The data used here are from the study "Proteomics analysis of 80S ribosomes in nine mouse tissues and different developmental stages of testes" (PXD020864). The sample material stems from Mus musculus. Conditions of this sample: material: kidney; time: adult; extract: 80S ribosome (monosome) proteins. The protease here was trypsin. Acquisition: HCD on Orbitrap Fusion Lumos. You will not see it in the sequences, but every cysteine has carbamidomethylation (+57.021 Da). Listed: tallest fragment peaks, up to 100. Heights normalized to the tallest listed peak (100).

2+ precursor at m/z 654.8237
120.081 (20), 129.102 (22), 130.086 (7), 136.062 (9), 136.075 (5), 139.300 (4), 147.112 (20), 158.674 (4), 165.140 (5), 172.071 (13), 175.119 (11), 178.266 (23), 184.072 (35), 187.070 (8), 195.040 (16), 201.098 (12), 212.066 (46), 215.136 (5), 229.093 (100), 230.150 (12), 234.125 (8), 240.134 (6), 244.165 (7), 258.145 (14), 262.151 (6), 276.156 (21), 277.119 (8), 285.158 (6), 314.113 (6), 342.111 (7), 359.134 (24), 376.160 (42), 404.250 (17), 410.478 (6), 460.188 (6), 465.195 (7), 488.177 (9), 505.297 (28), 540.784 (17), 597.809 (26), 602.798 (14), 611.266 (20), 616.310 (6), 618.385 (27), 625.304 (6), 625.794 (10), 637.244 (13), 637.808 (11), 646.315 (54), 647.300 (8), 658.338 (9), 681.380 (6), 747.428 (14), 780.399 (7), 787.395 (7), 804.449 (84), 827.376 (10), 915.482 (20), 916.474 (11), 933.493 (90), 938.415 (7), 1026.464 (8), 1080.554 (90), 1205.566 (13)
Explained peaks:
147.112 y1
276.156 y2
404.250 y3
505.297 y4
618.385 y5
747.428 y6
804.449 y7
933.493 y8
1080.554 y9
540.784 y9²⁺
597.809 y10²⁺
229.093 b2
376.160 b3
129.102 y1-H2O
130.086 y1-NH3
258.145 y2-H2O
915.482 y8-H2O
916.474 y8-NH3
212.066 b2-NH3
359.134 b3-NH3
488.177 b4-NH3
201.098 a2
646.315 precursor-NH3²⁺
187.070 internal EG
230.150 internal TK
277.119 internal FE
120.081 immonium F
Candidate peptides: {"NNFEGEITKEK": "99%"}
Modifications: none
Calculated monoisotopic mass: 1307.6357 Da
Explained intensity: 71%
Bond coverage: 10 of 10
Protein's organism: Mus musculus
Measured neutral mass: 1307.633 Da